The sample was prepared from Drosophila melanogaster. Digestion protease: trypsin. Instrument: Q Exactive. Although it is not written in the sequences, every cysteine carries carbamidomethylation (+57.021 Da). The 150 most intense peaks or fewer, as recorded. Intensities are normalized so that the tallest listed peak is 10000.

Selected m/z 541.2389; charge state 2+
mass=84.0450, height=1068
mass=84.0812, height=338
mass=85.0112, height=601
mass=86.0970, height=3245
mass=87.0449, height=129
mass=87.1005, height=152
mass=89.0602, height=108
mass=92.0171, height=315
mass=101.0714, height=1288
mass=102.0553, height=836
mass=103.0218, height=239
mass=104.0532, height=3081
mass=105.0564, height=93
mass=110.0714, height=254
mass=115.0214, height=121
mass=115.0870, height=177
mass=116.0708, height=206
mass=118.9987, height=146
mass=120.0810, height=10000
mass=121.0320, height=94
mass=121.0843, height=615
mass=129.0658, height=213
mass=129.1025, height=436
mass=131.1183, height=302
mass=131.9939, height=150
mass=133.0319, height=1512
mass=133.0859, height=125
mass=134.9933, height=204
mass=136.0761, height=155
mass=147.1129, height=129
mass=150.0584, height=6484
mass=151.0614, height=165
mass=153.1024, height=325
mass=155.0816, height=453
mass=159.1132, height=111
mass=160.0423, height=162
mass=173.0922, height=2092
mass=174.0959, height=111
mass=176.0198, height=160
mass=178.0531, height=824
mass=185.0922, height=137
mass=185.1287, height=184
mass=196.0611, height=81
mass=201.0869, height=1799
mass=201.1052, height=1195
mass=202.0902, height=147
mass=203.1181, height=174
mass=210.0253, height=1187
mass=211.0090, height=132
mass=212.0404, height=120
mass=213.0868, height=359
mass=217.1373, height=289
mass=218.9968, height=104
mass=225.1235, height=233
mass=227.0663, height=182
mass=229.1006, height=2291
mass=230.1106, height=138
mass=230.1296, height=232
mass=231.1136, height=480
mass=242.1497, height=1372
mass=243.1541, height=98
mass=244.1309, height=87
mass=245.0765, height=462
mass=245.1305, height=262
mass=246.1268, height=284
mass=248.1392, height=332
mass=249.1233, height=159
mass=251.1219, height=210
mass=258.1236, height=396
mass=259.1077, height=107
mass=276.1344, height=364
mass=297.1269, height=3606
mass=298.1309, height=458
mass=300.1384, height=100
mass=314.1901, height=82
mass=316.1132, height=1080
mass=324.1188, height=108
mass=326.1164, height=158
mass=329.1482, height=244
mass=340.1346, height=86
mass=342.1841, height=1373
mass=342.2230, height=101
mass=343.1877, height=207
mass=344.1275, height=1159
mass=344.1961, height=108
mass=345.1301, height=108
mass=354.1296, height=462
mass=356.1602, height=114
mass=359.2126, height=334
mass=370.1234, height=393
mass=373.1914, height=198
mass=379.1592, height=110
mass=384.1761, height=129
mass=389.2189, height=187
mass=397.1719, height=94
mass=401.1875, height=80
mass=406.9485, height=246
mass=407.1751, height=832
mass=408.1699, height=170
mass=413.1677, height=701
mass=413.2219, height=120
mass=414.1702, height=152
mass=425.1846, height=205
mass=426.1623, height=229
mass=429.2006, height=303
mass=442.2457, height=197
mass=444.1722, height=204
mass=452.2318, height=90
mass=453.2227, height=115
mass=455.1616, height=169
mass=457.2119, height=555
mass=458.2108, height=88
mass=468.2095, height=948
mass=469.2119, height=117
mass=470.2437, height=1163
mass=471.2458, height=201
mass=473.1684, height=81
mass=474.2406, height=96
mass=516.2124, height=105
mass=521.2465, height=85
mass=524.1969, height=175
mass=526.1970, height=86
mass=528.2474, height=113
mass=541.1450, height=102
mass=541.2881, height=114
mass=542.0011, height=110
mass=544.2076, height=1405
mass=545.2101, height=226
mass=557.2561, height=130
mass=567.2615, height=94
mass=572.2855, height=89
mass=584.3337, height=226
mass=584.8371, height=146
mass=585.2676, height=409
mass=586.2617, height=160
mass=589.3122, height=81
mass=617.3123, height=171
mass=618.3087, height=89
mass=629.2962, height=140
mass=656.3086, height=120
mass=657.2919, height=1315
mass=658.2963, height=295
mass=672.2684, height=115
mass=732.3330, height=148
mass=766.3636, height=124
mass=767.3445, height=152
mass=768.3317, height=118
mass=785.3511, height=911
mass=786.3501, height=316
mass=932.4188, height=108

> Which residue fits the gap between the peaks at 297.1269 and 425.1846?
The residue matching the gap of 128.0577 is glutamine (Q), residue mass 128.0586.

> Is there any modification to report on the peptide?
No, none.

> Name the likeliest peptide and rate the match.
- AEDPMLQFM (very strong, 99%)

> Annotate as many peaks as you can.
84.05 immonium E-H2O; 86.10 immonium L/I; 87.10 immonium L/I isotope; 101.07 immonium Q; 102.06 immonium E; 104.05 immonium M; 105.06 immonium M isotope; 120.08 immonium F; 121.08 immonium F isotope; 150.06 y1; 151.06 y1 isotope; 173.09 a2; 174.10 a2 isotope; 185.09 internal DP-CO; 201.09 b2; 201.11 internal PM-CO; 202.09 b2 isotope; 213.09 internal DP; 217.14 internal ML-CO; 227.07 internal ED-H2O; 229.10 internal PM; 242.15 internal LQ; 243.15 internal LQ isotope; 245.08 internal ED; 245.13 internal ML; 248.14 internal QF-CO; 276.13 internal QF; 297.13 y2; 298.13 y2 isotope; 316.11 b3; 342.18 internal PML; 343.19 internal PML isotope; 344.13 internal DPM; 345.13 internal DPM isotope; 373.19 internal MLQ; 389.22 internal LQF; 407.18 y3-H2O; 413.17 b4; 414.17 b4 isotope; 425.18 y3; 457.21 internal DPML; 458.21 internal DPML isotope; 470.24 internal PMLQ; 471.25 internal PMLQ isotope; 473.17 internal EDPM; 516.21 a5; 521.25 y4-NH3; 526.20 b5-H2O; 544.21 b5; 545.21 b5 isotope; 617.31 internal PMLQF; 629.30 a6; 657.29 b6; 658.30 b6 isotope; 766.36 y6; 767.34 b7-H2O; 785.35 b7; 786.35 b7 isotope; 932.42 b8

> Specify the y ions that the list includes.
y1, y2, y3 and y6.

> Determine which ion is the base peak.
The m/z 120.0810 peak is immonium F, meaning the immonium ion of phenylalanine.

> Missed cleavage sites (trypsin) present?
Zero.

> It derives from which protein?
Pre-mRNA-splicing factor Slu7 (Slu7, Q9VAQ7), residues 566 to 574.